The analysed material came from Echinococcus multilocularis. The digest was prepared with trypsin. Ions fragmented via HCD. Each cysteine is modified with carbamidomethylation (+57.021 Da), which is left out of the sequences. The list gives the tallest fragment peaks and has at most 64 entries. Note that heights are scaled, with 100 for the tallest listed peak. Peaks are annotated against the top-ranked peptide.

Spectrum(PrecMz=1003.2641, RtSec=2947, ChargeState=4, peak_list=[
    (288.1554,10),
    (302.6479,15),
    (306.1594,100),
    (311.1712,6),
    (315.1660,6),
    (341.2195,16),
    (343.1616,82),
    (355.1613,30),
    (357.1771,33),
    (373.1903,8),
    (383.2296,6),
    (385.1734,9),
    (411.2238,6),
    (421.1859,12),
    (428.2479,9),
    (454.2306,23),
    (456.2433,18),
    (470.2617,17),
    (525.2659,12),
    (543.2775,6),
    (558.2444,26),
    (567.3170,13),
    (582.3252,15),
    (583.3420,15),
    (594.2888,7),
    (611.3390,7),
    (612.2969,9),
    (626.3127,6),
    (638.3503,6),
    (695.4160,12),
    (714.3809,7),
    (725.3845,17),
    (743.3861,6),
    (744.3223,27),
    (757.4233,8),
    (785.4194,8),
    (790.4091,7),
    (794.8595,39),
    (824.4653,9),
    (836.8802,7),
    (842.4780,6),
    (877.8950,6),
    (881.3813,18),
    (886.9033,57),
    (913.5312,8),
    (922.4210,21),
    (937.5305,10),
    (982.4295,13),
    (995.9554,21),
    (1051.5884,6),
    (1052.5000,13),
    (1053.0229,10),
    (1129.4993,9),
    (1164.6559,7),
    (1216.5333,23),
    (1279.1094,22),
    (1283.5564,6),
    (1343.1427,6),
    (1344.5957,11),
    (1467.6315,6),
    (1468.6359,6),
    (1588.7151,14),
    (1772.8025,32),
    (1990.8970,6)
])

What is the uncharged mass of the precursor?
Taking the proton mass 1.00728 off the m/z and then multiplying by 4 gives 4009.027 Da.

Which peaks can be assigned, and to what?
288.1554 is LSS internal | 306.1594 is y2 | 315.1660 is a3 | 341.2195 is ILN internal | 343.1616 is b3 | 355.1613 is PEQ internal | 357.1771 is DQL internal | 373.1903 is PFQ internal | 421.1859 is y3 | 428.2479 is a4 | 454.2306 is PEQV internal | 456.2433 is b4 | 470.2617 is LNIE internal | 525.2659 is b5-H2O | 543.2775 is b5 | 558.2444 is y4 | 567.3170 is PEQVI internal | 612.2969 is b6-H2O | 714.3809 is PEQVIF internal | 725.3845 is b7-H2O | 743.3861 is b7 | 744.3223 is y5 | 794.8595 is y12++ | 877.8950 is y14-H2O++ | 881.3813 is y6 | 886.9033 is y14++ | 922.4210 is y15++ | 982.4295 is y7 | 995.9554 is y16++ | 1052.5000 is y17++ | 1129.4993 is y8 | 1216.5333 is y9 | 1279.1094 is y21++ | 1343.1427 is y22++ | 1344.5957 is y10 | 1588.7151 is y12 | 1772.8025 is y14 | 1990.8970 is y16

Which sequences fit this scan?
1. VDQLSSILNIELKPEQVIFAPSPFQSFTHWHDMR | high